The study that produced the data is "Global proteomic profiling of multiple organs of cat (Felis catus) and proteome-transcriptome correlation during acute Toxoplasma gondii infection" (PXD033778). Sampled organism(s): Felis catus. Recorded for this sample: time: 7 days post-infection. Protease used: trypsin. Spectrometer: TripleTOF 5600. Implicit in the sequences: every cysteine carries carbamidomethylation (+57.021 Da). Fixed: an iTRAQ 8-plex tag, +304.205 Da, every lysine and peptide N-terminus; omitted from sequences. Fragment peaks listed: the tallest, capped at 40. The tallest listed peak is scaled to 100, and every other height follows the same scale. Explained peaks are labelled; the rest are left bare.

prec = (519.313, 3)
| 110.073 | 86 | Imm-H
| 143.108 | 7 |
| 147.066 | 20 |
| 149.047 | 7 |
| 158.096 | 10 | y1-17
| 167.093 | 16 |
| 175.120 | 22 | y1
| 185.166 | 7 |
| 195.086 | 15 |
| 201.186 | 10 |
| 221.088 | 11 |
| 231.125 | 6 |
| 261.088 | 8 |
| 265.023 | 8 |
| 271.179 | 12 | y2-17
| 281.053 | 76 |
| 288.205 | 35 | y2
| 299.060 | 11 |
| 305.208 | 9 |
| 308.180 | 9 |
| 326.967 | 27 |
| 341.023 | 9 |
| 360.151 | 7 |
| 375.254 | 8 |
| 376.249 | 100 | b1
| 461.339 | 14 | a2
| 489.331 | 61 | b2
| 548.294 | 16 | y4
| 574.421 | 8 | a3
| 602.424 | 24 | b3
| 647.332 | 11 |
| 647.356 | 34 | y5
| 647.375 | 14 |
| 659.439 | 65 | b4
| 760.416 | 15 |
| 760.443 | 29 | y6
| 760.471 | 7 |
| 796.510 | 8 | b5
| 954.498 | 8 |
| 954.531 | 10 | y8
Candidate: ALLGHLVMELR
How sure: confident
Modified residues: only the fixed ones; Formula: C63[13C]7H122N19[15N]O17S; Calculated monoisotopic mass: 1554.9223 Da; Intensity explained: 62%; Bonds covered: 9 of 10; Protein match: Ig-like domain-containing protein (FCRLA, A0ABI7XC14); Taxon: Felis catus; Neutral mass: 1554.917 Da; Order not fixed by the main ion series: M8-E9